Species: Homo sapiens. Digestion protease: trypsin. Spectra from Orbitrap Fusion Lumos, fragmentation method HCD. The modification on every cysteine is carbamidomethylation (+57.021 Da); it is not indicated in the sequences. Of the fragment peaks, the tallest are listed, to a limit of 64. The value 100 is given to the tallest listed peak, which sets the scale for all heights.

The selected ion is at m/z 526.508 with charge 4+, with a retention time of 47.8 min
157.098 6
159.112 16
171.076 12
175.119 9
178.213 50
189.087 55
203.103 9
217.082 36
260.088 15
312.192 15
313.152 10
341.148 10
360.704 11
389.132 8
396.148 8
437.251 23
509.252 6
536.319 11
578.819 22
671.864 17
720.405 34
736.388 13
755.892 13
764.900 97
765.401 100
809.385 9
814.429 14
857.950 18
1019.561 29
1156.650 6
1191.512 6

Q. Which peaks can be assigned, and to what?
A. 157.098 is VG internal; 175.119 is y(1); 189.087 is a(2); 217.082 is b(2); 260.088 is GDS internal; 360.704 is y(6)^2+; 389.132 is b(4); 437.251 is y(3); 536.319 is y(4); 578.819 is y(9)^2+; 671.864 is y(11)^2+; 720.405 is y(6); 736.388 is y(12)^2+; 755.892 is y(13)-H2O^2+; 764.900 is y(13)^2+; 765.401 is y(13)^2+ 13C; 814.429 is y(14)^2+; 857.950 is y(15)^2+; 1019.561 is y(8)

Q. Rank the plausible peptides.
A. SEGDSVGESVHGK[+114.0429]PSVVYR
Confidence in the match: 0.99
Other possibilities: none found

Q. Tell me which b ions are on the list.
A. b2 and b4.

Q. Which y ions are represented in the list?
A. y1, y3, y4, y6, y8, y9, y11, y12, y13, y14 and y15.

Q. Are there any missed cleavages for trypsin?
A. None.